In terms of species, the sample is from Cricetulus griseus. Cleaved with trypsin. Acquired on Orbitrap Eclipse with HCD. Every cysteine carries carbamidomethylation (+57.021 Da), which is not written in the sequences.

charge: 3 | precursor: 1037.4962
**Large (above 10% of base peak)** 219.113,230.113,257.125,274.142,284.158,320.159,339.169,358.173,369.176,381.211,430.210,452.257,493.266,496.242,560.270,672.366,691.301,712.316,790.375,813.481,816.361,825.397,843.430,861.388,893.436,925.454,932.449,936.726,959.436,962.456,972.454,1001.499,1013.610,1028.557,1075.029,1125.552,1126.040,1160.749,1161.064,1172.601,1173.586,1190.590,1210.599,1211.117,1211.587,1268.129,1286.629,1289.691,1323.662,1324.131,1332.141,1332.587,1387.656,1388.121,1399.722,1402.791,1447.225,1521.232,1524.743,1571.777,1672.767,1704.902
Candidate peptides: {"AFTQQDVATFSELTGDINPLHISEDYAK": "confident, 99%"}
Formula: C138H208N34O48; Calculated mass: 3109.4880 Da; Precursor mass error: -6.8 ppm; Explained intensity: 56%; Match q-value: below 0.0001; Organism: Cricetulus griseus; Precursor neutral mass: 3109.467 Da
What each peak is: b2 at 219.113; int TQ at 230.113; int QQ at 257.125; b3 at 320.159; int TQQ at 358.173; y3 at 381.211; b4-H2O at 430.210; y4 at 496.242; b6 at 691.301; y6 at 712.316; b7 at 790.375; y7 at 825.397; b9 at 962.456; y18^2+ at 1001.499; y19^2+ at 1075.029; y20^2+ at 1125.552; y21^2+ at 1161.064; y10 at 1172.601; y22^2+ at 1210.599; y23^2+ at 1268.129; y11 at 1286.629; y24^2+ at 1332.141; y25-NH3^2+ at 1387.656; y12 at 1399.722; y14 at 1571.777